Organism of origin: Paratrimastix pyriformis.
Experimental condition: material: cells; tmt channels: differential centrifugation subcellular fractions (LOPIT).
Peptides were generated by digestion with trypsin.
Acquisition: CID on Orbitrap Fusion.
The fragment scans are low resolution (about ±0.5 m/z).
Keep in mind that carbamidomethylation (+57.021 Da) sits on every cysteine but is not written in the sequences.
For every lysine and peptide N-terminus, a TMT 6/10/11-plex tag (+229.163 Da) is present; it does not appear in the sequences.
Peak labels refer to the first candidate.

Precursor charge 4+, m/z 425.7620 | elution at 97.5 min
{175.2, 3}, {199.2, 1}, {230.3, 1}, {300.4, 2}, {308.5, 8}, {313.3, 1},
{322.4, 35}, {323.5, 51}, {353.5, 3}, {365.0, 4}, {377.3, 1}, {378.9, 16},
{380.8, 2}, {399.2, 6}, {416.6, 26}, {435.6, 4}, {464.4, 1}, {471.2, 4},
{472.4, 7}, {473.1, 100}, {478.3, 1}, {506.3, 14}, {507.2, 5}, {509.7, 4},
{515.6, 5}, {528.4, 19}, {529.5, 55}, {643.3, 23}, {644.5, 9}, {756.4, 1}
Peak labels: {"175.2": "y1", "323.5": "y3++", "416.6": "y5++", "473.1": "y6++", "529.5": "y7++", "353.5": "y7+++", "399.2": "y8+++", "506.3": "b2", "643.3": "b3", "322.4": "b3++", "378.9": "b4++", "435.6": "b5++", "471.2": "b6++", "528.4": "b7++", "507.2": "b2 isotope", "644.5": "b3 isotope"}
Rank 1: FEHILADIKR
Confidence: 0.99
Mods: only the fixed ones | Formula: C73[13C]8H132N18[15N]2O19 | Calculated mass: 1699.0187 Da | Error: +0.1 ppm | Share of listed intensity explained: 90% | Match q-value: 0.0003 | Measured neutral mass: 1699.019 Da